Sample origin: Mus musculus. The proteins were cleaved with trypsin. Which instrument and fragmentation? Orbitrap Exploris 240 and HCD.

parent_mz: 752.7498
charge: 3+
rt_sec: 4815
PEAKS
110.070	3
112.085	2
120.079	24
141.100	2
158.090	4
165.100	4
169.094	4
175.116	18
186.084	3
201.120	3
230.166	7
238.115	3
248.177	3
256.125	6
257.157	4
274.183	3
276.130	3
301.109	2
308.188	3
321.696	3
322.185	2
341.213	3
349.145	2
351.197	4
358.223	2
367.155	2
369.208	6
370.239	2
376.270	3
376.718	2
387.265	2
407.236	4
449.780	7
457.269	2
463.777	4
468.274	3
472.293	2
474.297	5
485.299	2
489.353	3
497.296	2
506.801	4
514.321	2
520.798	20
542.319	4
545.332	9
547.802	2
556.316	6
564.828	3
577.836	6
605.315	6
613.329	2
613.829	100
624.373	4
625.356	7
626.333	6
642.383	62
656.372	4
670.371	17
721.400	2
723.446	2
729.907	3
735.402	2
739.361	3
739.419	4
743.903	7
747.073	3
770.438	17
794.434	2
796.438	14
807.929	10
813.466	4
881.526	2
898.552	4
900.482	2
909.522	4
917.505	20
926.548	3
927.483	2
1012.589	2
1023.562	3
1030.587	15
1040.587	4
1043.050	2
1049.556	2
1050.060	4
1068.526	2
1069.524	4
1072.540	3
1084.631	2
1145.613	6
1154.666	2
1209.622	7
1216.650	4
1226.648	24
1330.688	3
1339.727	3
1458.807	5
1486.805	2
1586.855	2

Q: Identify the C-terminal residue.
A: Arginine, R.

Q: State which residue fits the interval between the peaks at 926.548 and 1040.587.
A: Measured gap 114.039 versus residue mass 114.043: a match to asparagine (N).

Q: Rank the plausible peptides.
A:
1. [+229.1629]-QRELGLNADLFQPASLVR 99%

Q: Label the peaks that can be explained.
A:
112.09,Imm-R-NH3
120.08,Imm-F
141.10,internal PA-CO
158.09,y1-NH3
169.09,internal PA
175.12,y1
186.08,internal NA
201.12,internal SL
230.17,intact tag
238.12,internal PAS-H2O
256.13,internal PAS
257.16,y2-NH3
274.18,y2
276.13,internal FQ
301.11,internal NAD
321.70,y6++
322.19,b3++
358.22,b1
369.21,internal PASL
370.24,y3-NH3
376.72,y7-H2O++
387.27,y3
407.24,b5++
457.27,y4-NH3
463.78,b6++
468.27,internal PASLV
474.30,y4
497.30,b2-NH3
514.32,b2
520.80,b7++
545.33,y5
547.80,b8-NH3++
556.32,b8++
605.32,b9-NH3++
613.83,b9++
624.37,y6-H2O
625.36,b3-H2O
626.33,b3-NH3
642.38,y6
670.37,b10++
739.42,b4-NH3
743.90,b11++
747.07,p-NH3+++
770.44,y7
796.44,b5-NH3
807.93,b12++
813.47,b5
898.55,a6
900.48,y8-NH3
909.52,b6-NH3
917.51,y8
926.55,b6
1012.59,a7
1023.56,b7-NH3
1030.59,y9
1040.59,b7
1145.61,y10
1209.62,b9-NH3
1216.65,y11
1226.65,b9
1330.69,y12
1339.73,b10
1458.81,a11
1486.81,b11

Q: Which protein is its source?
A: E3 ubiquitin-protein ligase HECTD3 (Hectd3, Q3U487), residues 375 to 392.

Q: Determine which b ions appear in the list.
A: b1, b2, b3, b5, b6, b7, b8, b9, b10, b11 and b12.